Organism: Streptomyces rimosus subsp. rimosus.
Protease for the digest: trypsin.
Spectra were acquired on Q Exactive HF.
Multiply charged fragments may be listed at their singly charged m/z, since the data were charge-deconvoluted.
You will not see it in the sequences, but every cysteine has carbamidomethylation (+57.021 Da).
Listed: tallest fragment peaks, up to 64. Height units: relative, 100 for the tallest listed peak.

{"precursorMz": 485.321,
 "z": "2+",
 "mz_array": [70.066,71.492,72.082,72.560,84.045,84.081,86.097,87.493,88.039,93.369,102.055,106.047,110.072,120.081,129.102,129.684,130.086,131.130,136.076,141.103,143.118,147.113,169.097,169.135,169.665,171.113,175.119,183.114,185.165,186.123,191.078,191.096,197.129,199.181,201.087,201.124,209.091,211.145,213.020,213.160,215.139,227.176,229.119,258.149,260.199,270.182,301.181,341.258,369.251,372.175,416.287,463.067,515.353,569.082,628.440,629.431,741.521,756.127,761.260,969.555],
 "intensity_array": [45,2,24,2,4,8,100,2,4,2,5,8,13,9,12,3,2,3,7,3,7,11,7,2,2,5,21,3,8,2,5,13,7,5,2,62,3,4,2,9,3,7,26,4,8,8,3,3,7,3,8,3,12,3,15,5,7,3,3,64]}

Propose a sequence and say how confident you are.
DLLLVGVLK
Chance of being right: 99%
Other possibilities: none

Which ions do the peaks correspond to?
ion	m/z
y1 +K	147.113
y2 +L	260.199
y4 +GV	416.287
y5 +V	515.353
y6 +L	628.440
y7 +L	741.521
b2 +DL	229.119
y1-18	129.102
y1-17	130.086
a1	88.039
a2	201.124
internal LV-28	185.165
internal LL-28	199.181
internal LV	213.160
internal LL	227.176
internal LVG	270.182
internal LVGV	369.251
imm(V)	72.082
imm(K-17)	84.081
imm(L/I)	86.097

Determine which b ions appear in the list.
b2.

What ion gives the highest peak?
m/z 86.097, ion imm(L/I), the immonium ion of leucine or isoleucine.

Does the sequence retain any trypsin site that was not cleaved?
It has none.